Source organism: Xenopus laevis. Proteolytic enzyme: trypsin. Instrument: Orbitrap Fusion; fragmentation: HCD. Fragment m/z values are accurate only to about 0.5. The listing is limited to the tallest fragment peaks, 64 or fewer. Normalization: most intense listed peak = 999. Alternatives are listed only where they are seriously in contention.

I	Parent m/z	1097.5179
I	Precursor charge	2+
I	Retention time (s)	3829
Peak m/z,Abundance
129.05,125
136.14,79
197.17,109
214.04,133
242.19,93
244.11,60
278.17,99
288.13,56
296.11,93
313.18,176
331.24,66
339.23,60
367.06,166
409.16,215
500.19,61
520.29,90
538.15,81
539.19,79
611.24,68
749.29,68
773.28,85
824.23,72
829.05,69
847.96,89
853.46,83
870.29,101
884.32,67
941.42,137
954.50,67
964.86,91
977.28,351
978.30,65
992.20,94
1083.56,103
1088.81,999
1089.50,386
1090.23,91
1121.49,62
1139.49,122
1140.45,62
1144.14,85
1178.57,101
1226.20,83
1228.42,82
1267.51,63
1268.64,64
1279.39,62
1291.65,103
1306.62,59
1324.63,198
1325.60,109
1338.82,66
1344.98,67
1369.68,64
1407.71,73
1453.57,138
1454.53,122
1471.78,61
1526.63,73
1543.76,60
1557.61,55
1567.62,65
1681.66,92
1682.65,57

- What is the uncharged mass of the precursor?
  2193.021 Da. Working: subtract the proton mass 1.00728 from the m/z, then multiply by 2.

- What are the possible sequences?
  QLAAEDLEGKTEEEIEMMK, probability 99%

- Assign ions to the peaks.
  129.05 is y1-H2O | 214.04 is a2 | 242.19 is b2 | 278.17 is y2 | 296.11 is b3-NH3 | 313.18 is b3 | 367.06 is b4-NH3 | 409.16 is y3 | 520.29 is y4-H2O | 538.15 is y4 | 611.24 is b6-NH3 | 829.05 is b15^2 | 853.46 is b8-NH3 | 870.29 is b8 | 941.42 is y16^2 | 977.28 is y17^2 | 1088.81 is p-H2O^2 | 1089.50 is p-NH3^2 | 1121.49 is y9-H2O | 1139.49 is y9 | 1140.45 is y9+i | 1268.64 is b12-NH3 | 1306.62 is y11-H2O | 1324.63 is y11 | 1325.60 is y11+i | 1453.57 is y12 | 1454.53 is y12+i | 1526.63 is b14-NH3 | 1543.76 is b14 | 1681.66 is y14 | 1682.65 is y14+i

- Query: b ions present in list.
  b2, b3, b8, b14 and b15.

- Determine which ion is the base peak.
  The signal at m/z 1088.81 is annotated p-H2O^2: the whole peptide after loss of water.

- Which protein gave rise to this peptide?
  U4/U6.U5 small nuclear ribonucleoprotein 27 kDa protein (snrnp27, Q6GLZ8), residues 90 to 108.

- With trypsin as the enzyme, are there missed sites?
  No cut occurred after K10, so the count is 1.